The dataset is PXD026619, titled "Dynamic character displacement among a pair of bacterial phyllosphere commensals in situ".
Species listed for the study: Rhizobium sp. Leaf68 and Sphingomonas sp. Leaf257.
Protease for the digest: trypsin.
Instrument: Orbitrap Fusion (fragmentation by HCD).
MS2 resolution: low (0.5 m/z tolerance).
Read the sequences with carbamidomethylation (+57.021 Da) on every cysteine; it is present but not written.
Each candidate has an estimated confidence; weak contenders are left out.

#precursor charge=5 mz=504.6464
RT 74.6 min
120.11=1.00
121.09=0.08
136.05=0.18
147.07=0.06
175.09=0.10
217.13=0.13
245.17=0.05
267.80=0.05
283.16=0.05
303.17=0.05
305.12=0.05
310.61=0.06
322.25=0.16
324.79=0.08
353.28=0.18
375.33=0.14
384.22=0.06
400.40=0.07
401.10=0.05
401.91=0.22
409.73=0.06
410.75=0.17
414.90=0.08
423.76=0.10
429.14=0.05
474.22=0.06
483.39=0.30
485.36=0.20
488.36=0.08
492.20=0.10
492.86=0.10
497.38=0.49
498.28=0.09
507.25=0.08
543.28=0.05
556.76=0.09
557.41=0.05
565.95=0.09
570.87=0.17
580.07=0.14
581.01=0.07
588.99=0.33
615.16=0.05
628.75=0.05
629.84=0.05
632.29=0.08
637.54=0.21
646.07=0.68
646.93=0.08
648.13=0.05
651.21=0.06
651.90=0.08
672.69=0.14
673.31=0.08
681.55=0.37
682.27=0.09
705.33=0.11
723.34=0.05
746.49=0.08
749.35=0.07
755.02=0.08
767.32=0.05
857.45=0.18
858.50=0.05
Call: EEGGRHTPFFANYRPQFYFR 99%
Mods: none; Elemental formula: C118H159N33O30; Theoretical neutral mass: 2518.1931 Da; Explained intensity: 48%; Backbone bonds with an ion: 10 of 19; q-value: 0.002; From protein: Elongation factor Tu (tuf, A0A147J9N6)
Annotated peaks: imm(F) 120.11; imm(Y) 136.05; y1 175.09; y2 322.25; b7^2 384.22; b11^3 410.75; y3 485.36; b10-H2O^2 570.87; b10^2 580.07; y8^2 588.99; y4 632.29; y9^2 646.07; y10^2 681.55; b7-H2O 749.35; y11^2 755.02; b7 767.32; y6 857.45; y6 M+1 858.50